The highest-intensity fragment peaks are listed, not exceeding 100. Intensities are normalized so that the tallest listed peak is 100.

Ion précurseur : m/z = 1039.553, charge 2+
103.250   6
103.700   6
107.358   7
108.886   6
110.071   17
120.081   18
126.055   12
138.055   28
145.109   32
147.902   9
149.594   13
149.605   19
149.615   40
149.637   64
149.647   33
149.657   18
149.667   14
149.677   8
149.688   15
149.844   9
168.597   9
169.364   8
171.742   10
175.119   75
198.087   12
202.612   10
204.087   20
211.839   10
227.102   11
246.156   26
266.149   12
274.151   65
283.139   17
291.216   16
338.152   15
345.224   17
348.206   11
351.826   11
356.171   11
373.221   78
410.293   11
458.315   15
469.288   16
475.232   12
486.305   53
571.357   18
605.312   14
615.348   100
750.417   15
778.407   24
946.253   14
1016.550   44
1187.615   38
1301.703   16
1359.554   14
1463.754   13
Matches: {"(+144.10)-EVLEYLGNPANYPVSIR": 0.99}
Modifications: an iTRAQ 4-plex tag on the N-terminus; Monoisotopic mass: 2077.0966 Da; Explained intensity: 51%; Bonds covered: 9 of 16; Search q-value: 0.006; From protein: Trafficking protein particle complex subunit 4 (Trappc4, Q9ES56); Location: 81-97; Neutral mass: 2077.091 Da; Order not shown by the fragments: G7-N8, P9-Y12, P13-I16
Marked peaks: b4+ = 615.348, b2+ = 373.221, y1+ = 175.119, b1+ = 274.151, b3+ = 486.305, y9+ = 1016.550, y11+ = 1187.615, intact tag = 145.109, a1+ = 246.156, b5+ = 778.407, y5+ = 571.357, int. NPA = 283.139, a2+ = 345.224, a3+ = 458.315, a5+ = 750.417, y13+ = 1463.754

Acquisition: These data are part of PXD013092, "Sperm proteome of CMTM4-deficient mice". The sample originates from Mus musculus. Experimental condition: material: sperm; itraq mix: Cmtm4 knockout and wild type. The protease used was trypsin. Recorded on Q Exactive.